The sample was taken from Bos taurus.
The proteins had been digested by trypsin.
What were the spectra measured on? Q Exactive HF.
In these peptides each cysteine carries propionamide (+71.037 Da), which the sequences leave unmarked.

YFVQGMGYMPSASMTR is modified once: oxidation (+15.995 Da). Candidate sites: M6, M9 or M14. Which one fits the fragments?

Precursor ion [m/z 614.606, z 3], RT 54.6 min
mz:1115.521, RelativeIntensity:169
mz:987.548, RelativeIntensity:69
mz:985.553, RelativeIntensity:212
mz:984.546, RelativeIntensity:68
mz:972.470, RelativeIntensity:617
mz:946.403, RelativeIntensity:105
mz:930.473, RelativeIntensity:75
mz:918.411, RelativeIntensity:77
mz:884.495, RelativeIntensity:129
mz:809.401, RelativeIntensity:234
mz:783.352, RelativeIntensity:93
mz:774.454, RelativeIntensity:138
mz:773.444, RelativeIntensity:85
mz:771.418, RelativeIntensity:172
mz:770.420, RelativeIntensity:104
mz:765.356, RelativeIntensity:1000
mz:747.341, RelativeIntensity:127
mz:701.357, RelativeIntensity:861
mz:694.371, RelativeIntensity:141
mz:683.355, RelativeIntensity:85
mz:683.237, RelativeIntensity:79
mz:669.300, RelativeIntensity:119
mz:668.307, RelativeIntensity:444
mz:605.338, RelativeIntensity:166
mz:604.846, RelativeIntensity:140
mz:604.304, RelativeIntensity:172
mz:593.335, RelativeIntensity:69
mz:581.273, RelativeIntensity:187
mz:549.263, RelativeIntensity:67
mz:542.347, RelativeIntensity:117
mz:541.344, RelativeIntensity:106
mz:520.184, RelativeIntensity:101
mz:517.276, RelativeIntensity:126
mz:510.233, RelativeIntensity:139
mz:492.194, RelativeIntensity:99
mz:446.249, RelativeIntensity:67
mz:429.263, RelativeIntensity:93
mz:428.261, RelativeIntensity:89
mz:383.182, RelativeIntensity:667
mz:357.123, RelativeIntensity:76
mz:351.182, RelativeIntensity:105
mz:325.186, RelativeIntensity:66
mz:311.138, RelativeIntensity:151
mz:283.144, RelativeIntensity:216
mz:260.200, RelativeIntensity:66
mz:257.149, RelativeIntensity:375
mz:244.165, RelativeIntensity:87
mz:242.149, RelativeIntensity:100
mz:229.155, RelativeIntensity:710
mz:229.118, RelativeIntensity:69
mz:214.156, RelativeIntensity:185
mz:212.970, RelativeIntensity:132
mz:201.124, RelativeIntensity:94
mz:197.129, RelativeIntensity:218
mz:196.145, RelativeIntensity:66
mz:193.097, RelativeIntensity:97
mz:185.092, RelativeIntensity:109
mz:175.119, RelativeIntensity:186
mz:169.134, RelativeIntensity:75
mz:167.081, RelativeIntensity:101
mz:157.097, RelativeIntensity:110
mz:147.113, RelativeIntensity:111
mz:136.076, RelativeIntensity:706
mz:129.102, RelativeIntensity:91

The signal assigned to y7++ at 383.182, y6 at 668.307 and y7 at 765.356 is compatible with M14 and not with M9. Evidence: y7++ at 383.182, y6 at 668.307 and y7 at 765.356. Fits M14. Does not fit M6. The position is M14, as in YFVQGMGYMPSASM(+15.99)TR.

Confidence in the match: 99%
Peak assignments: {"y1": 175.119, "y4": 510.233, "y5": 581.273, "y6": 668.307, "y7": 765.356, "y7++": 383.182, "b2": 311.138, "b7": 783.352, "b8": 946.403, "y5-CH4SO": 517.276, "y6-CH4SO": 604.304, "y7-CH4SO": 701.357, "y7-H2O": 747.341, "y7-CH4SO++": 351.182, "a2": 283.144, "immonium Y": 136.076}